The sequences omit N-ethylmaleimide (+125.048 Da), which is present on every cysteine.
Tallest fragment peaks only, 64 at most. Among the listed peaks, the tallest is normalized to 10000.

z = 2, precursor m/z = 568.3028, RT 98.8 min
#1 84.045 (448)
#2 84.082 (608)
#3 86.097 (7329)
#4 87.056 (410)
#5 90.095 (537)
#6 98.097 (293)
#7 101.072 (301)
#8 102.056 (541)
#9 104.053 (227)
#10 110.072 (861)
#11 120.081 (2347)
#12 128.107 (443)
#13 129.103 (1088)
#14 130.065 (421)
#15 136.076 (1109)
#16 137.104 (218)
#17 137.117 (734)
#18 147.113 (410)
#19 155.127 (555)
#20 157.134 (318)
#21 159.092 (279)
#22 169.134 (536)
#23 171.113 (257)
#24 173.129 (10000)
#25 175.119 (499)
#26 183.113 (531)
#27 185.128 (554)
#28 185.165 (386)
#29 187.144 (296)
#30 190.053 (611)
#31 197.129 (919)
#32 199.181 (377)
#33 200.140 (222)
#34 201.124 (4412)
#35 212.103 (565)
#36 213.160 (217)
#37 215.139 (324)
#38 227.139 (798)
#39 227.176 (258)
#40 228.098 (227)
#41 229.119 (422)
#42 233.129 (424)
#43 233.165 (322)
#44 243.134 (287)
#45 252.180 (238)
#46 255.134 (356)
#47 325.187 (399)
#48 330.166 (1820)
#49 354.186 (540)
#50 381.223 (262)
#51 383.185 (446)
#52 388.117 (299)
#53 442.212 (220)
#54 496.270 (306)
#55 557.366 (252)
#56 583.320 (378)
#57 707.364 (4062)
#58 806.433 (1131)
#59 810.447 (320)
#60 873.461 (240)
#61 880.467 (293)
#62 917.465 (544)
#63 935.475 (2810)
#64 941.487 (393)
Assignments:
Imm-E-H2O 84.045
Imm-L/I 86.097
Imm-N 87.056
Imm-E 102.056
y1-H2O 137.117
y1 155.127
internal-VP-CO 169.134
a2 173.129
b2-H2O 183.113
internal-VP 197.129
b2 201.124
internal-PN 212.103
internal-IE-CO 215.139
internal-EV 229.119
internal-IE 243.134
internal-PNL 325.187
b3 330.166
y5^2 354.186
y2 383.185
y3 496.270
y5 707.364
y6 806.433
y7-H2O 917.465
y7 935.475
Best match: SIEVPNLCK(+8.01) - 99%
PTMs: a heavy SILAC label on K9
Monoisotopic mass: 1134.5834 Da
Matched intensity: 69%
Bond coverage: 6 of 8
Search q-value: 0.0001
Protein: RNA polymerase II-associated protein 3 (spag, Q86PC1)
Taxon: Drosophila melanogaster
Neutral mass: 1134.591 Da
Residues the ladder does not order: S1-I2, P5-N6

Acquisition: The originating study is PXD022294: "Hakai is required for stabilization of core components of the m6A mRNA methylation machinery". The sample was prepared from Drosophila melanogaster. Recorded for this sample: strain: S2R+; material: cells; silac mix: Hakai knockdown (heavy) vs lacZ control knockdown (light), forward. The protein sample was treated with trypsin for digestion. Acquisition: HCD on Q Exactive Plus.